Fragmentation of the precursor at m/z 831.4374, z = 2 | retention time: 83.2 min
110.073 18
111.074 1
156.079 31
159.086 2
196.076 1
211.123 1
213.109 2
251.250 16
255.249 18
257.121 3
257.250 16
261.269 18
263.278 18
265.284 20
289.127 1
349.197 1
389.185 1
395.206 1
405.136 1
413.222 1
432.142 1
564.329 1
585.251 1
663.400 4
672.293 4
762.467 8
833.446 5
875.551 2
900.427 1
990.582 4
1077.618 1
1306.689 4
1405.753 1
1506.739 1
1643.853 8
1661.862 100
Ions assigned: 1661.862 is precursor, 156.079 is y1, 110.073 is imm. H, 762.467 is b5, 672.293 is y7, 663.400 is b4, 1306.689 is b11, 990.582 is b7, 257.121 is y2, 875.551 is b6, 413.222 is y4, 564.329 is b3, 1077.618 is b8, 395.206 is y4-H2O, 1405.753 is b12
ID: (+304.21)-TTGVVLDSGDGVTH (prob. 0.99)
Formula: C64[13C]7H117N17[15N]2O26
Theoretical neutral mass: 1660.8593 Da
Bond coverage: 10 of 13
Taxon: Cricetulus griseus
Measured neutral mass: 1660.860 Da
Specificity: one end was not made by the enzyme
Order not shown by the fragments: T1-G3, G9-D10

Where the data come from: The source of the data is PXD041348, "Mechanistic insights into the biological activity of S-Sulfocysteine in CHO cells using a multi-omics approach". The sample originates from Cricetulus griseus. The sample: run type: fraction series; strain: CHO-K1 GS; material: cells; extract: tryptic peptides, high pH reversed-phase fraction; fraction: fraction 1. The peptides result from digestion with trypsin. Instrument for these spectra: timsTOF Pro.